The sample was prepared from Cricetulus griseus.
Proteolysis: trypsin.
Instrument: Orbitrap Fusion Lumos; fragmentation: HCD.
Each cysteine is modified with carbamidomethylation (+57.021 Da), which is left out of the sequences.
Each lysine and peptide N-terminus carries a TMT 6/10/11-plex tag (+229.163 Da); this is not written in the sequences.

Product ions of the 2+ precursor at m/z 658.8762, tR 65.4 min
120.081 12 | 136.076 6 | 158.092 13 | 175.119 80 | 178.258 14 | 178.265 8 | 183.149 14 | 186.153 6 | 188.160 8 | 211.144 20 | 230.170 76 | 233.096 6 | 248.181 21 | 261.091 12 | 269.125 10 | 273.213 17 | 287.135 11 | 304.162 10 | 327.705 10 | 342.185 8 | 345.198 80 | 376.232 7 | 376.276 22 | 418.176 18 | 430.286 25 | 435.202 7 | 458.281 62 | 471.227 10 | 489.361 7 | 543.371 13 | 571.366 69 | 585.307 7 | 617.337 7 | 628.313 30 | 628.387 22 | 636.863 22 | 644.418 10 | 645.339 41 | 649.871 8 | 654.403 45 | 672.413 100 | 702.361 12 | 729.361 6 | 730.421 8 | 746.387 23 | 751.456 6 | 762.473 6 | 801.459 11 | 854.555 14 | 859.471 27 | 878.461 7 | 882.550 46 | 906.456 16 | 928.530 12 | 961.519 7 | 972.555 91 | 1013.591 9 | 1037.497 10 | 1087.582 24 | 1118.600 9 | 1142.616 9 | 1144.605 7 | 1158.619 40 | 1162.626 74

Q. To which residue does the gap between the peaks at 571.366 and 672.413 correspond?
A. Gap: 101.047 | Match: threonine (T) | Residue mass: 101.048

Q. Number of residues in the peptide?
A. It has 9 residues.

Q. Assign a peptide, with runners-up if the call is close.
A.
- DLLTPLMER (confidence 0.99)

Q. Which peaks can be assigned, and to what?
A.
175.119: y1
304.162: y2
435.202: y3
645.339: y5
746.387: y6
859.471: y7
972.555: y8
345.198: b1
458.281: b2
571.366: b3
672.413: b4
882.550: b6
1013.591: b7
158.092: y1-NH3
287.135: y2-NH3
418.176: y3-NH3
628.313: y5-NH3
729.361: y6-NH3
654.403: b4-H2O
751.456: b5-H2O
430.286: a2
543.371: a3
644.418: a4
854.555: a6
649.871: precursor-H2O²⁺
183.149: int. PL-CO
211.144: int. PL
233.096: int. ME-CO
261.091: int. ME
342.185: int. PLM
471.227: int. PLME
230.170: cleaved tag

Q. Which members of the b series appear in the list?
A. b1, b2, b3, b4, b6 and b7.

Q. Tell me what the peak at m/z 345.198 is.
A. m/z 345.198 represents b1, namely the first residue (D), charge 1+.